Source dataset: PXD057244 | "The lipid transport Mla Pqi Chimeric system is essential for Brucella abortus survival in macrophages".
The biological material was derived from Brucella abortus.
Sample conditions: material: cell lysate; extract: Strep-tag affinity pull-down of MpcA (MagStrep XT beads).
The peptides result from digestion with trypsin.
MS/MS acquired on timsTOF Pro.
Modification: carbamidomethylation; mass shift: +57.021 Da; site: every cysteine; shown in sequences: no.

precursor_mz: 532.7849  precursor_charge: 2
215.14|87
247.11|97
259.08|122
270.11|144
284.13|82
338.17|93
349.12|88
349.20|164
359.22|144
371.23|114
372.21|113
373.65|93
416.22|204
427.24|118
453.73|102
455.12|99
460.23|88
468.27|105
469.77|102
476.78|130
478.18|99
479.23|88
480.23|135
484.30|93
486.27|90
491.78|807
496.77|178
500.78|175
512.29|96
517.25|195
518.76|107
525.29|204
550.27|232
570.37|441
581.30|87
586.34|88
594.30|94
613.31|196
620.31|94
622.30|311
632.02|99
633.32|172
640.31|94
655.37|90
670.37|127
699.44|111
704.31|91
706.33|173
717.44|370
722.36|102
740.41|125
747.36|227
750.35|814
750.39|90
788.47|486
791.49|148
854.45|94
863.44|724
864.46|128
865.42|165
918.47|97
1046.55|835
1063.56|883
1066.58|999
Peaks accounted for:
y5 570.37
y6 +F 717.44
y6++ 359.22
y7 +A 788.47
y8++ +M[Oxidation] 468.27
b8 918.47
b2-H2O 259.08
b3-CH4SO 284.13
b6-H2O 704.31
Proposed peptide: EM[Oxidation]AFARPVK (90%)
Modified residues: oxidation on M2
Calculated monoisotopic mass: 1063.5485 Da
Precursor error: +6.4 ppm
Protein match: Long-chain acyl-CoA thioester hydrolase, hypothetical (BruAb1_1502, Q57C04)
Protein positions: 60-68
Species: Brucella abortus
Order not shown by the fragments: A5-V8